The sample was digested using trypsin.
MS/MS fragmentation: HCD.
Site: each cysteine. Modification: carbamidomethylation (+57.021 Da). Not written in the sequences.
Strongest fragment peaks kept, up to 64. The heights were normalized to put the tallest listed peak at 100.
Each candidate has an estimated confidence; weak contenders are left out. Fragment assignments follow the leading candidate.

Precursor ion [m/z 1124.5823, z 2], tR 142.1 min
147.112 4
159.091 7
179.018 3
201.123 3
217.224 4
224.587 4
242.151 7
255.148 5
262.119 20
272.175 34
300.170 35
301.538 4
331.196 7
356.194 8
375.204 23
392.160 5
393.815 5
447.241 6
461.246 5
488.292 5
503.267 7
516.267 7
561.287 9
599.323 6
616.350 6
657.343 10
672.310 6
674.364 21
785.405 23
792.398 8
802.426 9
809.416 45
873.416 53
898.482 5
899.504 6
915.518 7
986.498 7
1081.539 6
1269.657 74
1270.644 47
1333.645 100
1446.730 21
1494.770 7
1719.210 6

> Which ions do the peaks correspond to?
147.11 → y1
873.42 → y7
986.50 → y8
1333.65 → y11
1446.73 → y12
300.17 → b2
447.24 → b3
561.29 → b4
674.36 → b5
802.43 → b6
201.12 → y2-NH3
809.42 → y7-CH4SO
1269.66 → y11-CH4SO
657.34 → b5-NH3
785.41 → b6-NH3
898.48 → b7-NH3
272.18 → a2
242.15 → internal LQ
262.12 → internal FN
356.19 → internal NLQ
375.20 → internal IFN
392.16 → internal PFM(+15.99)
159.09 → imm W

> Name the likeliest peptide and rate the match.
WIFNLQIPSYLPFM(+15.99)TYAK
Match probability: 99%

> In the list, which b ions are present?
b2, b3, b4, b5 and b6.

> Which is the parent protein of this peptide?
Peptidyl-dipeptidase (dcp, Q6MII6, Bdellovibrio bacteriovorus), residues 217 to 234.